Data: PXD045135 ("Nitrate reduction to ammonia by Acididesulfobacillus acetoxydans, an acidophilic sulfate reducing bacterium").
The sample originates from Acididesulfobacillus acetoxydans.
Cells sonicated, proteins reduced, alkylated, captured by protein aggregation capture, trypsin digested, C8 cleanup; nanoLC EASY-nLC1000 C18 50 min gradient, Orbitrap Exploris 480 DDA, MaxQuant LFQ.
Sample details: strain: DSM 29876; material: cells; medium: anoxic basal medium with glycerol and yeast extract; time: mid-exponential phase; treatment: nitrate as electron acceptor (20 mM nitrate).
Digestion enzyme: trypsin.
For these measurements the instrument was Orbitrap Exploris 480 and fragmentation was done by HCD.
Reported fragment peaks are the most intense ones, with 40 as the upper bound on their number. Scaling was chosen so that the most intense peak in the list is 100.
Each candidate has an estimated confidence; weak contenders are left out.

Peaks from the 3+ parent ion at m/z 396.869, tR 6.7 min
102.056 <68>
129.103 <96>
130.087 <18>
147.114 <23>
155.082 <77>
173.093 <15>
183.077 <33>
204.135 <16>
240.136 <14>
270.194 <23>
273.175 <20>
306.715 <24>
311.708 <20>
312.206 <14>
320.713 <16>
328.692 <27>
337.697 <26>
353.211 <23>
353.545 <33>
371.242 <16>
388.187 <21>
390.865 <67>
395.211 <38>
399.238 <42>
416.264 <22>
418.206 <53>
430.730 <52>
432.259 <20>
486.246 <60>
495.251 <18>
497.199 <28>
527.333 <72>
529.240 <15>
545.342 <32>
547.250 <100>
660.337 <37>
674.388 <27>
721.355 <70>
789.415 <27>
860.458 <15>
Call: QAEADELREK
Assignment confidence: 0.99
Chemical formula: C48H81N15O20
Calculated monoisotopic mass: 1187.5782 Da
Matched intensity: 54%
Organism: Acididesulfobacillus acetoxydans
Observed mass: 1187.585 Da
Peaks accounted for:
102.056 <68> "imm. E"
129.103 <96> "y1-H2O"
130.087 <18> "y1-NH3"
147.114 <23> "y1"
155.082 <77> "?"
173.093 <15> "?"
183.077 <33> "b2-NH3"
204.135 <16> "?"
240.136 <14> "?"
270.194 <23> "?"
273.175 <20> "y4(2+)"
306.715 <24> "?"
311.708 <20> "?"
312.206 <14> "?"
320.713 <16> "?"
328.692 <27> "y5-H2O(2+)"
337.697 <26> "y5(2+)"
353.211 <23> "?"
353.545 <33> "?"
371.242 <16> "?"
388.187 <21> "?"
390.865 <67> "p-H2O(3+)"
395.211 <38> "y6(2+)"
399.238 <42> "?"
416.264 <22> "?"
418.206 <53> "?"
430.730 <52> "y7(2+)"
432.259 <20> "y3"
486.246 <60> "y8-H2O(2+)"
495.251 <18> "y8(2+)"
497.199 <28> "b5-H2O"
527.333 <72> "y4-H2O"
529.240 <15> "?"
545.342 <32> "y4"
547.250 <100> "?"
660.337 <37> "?"
674.388 <27> "y5"
721.355 <70> "?"
789.415 <27> "y6"
860.458 <15> "y7"
Probable co-eluting peptide: RLEKLENRE [z=3] - b2 270.194, b3 399.238, y3 418.206, y4 547.250, y5 660.337